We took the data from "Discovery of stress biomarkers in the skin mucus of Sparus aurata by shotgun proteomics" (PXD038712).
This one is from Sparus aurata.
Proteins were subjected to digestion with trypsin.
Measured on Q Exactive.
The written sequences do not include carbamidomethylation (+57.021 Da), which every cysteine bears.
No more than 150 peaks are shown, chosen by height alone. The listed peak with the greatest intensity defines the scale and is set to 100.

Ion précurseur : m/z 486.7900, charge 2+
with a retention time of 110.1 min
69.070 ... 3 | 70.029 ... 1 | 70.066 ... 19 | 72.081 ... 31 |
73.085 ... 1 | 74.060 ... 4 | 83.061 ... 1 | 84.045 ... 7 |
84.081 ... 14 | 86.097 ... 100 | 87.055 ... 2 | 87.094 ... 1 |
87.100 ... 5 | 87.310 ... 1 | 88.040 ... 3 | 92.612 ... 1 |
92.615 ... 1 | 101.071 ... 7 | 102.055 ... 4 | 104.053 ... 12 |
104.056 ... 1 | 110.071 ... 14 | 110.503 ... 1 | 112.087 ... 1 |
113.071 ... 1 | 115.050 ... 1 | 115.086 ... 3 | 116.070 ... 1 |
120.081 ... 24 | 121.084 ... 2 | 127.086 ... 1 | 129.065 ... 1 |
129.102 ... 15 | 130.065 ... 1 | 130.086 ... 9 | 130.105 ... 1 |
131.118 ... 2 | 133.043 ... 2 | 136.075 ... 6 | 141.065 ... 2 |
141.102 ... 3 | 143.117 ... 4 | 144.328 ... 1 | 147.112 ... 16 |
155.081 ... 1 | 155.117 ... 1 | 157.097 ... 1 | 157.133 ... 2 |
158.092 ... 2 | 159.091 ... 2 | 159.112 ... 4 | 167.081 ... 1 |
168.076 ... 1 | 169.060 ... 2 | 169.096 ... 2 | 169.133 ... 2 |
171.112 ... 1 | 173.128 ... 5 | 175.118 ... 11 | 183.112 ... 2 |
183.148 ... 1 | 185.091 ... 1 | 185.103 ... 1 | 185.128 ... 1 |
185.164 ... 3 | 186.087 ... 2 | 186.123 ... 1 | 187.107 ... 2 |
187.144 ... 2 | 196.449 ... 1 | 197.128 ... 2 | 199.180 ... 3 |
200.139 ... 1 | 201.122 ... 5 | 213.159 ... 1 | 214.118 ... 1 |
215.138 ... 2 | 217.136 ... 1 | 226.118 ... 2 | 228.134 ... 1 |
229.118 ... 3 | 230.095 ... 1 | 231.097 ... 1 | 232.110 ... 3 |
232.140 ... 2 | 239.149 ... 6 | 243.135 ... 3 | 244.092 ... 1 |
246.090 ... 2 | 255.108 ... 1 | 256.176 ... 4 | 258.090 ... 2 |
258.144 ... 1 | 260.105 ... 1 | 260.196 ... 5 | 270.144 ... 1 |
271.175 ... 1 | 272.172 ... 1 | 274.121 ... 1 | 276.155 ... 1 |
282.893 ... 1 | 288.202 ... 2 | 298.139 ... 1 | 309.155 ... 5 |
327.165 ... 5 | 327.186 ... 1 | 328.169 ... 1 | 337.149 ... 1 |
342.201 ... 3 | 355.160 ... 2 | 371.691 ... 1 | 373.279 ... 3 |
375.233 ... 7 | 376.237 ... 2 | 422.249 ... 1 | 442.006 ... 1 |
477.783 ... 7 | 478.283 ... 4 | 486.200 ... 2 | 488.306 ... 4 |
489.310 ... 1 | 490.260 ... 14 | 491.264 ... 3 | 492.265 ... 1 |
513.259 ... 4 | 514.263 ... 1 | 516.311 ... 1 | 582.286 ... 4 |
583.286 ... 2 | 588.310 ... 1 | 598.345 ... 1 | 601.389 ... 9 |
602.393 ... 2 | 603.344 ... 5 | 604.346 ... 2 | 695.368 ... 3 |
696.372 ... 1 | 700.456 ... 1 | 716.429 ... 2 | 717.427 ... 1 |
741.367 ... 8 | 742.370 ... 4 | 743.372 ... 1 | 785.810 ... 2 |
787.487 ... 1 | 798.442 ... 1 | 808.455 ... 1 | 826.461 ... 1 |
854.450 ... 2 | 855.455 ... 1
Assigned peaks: y1 (147.112); y2 (260.196); y3 (373.279); y5 (601.389); y6 (700.456); y7 (787.487); b2 (186.087); b8 (826.461); y1-H2O (129.102); y1-NH3 (130.086); b2-H2O (168.076); b2-NH3 (169.060); b3-H2O (255.108); b4-NH3 (355.160); b6-H2O (582.286); b7-H2O (695.368); b8-H2O (808.455); a1 (101.071); a2 (158.092); prec-H2O^2 (477.783); int. SV-CO (159.112); int. SV-H2O (169.096); int. VL-CO (185.164); int. SV (187.107); int. LD-CO (201.122); int. VL (213.159); int. LD (229.118); int. LDL (342.201); imm(V) (72.081); imm(Q-NH3) (84.045); imm(K-NH3) (84.081); imm(L/I) (86.097); imm(D) (88.040); imm(V)+i (73.085); imm(L/I)+i (87.100); y1-H2O+i (130.105); prec-H2O^2+i (478.283); b6-H2O+i (583.286); y5+i (602.393); b7-H2O+i (696.372)
Candidate: QGSVLDLLK
Certainty: 0.99
PTMs: none; Mass error: +0.3 ppm; Bonds covered: 6 of 8; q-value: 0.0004; Source protein: Nuclear pore complex protein Nup153 (ptdss1b, A0A671U210); Position in protein: 618-626; Order not fixed by the main ion series: Q1-G2, L5-D6